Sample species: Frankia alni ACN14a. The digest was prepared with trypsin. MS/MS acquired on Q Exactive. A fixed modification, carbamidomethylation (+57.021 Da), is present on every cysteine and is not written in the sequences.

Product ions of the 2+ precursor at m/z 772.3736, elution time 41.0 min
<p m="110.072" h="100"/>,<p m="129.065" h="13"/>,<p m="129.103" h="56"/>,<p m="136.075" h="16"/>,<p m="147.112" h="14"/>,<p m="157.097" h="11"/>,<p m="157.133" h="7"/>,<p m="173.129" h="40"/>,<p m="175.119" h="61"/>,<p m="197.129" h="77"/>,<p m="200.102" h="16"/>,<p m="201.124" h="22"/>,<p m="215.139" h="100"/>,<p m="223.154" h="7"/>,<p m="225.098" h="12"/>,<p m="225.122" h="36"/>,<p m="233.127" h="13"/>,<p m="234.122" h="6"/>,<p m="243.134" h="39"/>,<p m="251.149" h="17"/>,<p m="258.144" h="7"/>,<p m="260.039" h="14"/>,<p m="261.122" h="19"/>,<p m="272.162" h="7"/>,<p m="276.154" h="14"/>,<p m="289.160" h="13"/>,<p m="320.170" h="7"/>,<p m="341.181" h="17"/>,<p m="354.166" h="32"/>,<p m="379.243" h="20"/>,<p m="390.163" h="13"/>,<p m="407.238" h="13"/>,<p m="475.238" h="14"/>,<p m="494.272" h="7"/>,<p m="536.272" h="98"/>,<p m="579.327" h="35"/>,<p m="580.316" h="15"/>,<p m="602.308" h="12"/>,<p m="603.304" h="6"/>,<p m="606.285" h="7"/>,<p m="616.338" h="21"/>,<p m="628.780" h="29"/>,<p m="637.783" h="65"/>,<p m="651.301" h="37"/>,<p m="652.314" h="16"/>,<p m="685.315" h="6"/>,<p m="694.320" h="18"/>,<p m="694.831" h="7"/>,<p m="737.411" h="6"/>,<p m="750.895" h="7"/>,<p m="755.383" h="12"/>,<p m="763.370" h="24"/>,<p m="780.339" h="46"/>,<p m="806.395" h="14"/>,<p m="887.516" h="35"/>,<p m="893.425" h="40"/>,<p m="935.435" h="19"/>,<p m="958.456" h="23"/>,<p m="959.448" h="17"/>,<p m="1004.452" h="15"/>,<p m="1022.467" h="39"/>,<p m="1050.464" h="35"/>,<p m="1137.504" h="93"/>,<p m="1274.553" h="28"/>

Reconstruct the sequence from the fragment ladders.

Taking the precursor at m/z 772.3736 with its charge of 2+, we get a neutral mass of 1542.733 Da.

y-ion series, C-terminus onward, starting at 19.018 (water plus a proton):
y1 175.119: +156.101 = R
y(n) 289.160: +114.041 = a gap consistent with N, or G + G
y(n) 475.238: +186.078 = W
y(n) 606.285: +131.047 = M
y(n) 806.395: +200.110 = a gap (could be L/I + S, or T + V, in either order)
y(n) 935.435: +129.040 = E
y(n) 1050.464: +115.029 = D
y(n) 1137.504: +87.040 = S
y(n) 1274.553: +137.049 = H
Between the last y ion and the whole peptide (MH+): 269.19 = a gap (could be L/I + R, in either order)

b series, N-terminal residue first, counted from a proton (1.007):
b(n) 157.097: +156.090 = a gap (could be R, or G + V, in either order)
b(n) 407.238: +250.141 = a gap (could be H + L/I, in either order)
b(n) 494.272: +87.034 = S

Across the two ladders, b 157.097 to the complement of y 1274.553: 113.10 = L/I

From these steps alone: [156.090 Da]LHSDE[200.110 Da]MW[114.041 Da]R. Each L may be isoleucine.

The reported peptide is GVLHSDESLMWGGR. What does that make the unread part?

GV accounts for the 156.090 gap (calc. 156.090).
SL accounts for the 200.110 gap (calc. 200.116).
GG accounts for the 114.041 gap (calc. 114.043).
The peptide's calculated mass is 1542.725 Da.

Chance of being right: 0.99
Peaks accounted for: imm. H at 110.07, a2+ at 129.10, b2+ at 157.10, y1+ at 175.12, y3+ at 289.16, a4+ at 379.24, b4+ at 407.24, y4+ at 475.24, b5+ at 494.27, y5+ at 606.29, y11-H2O++ at 628.78, y11++ at 637.78, b13++ at 685.32, y12++ at 694.32, p-H2O++ at 763.37, y7+ at 806.40, y8+ at 935.44, y9+ at 1050.46, y10+ at 1137.50, y11+ at 1274.55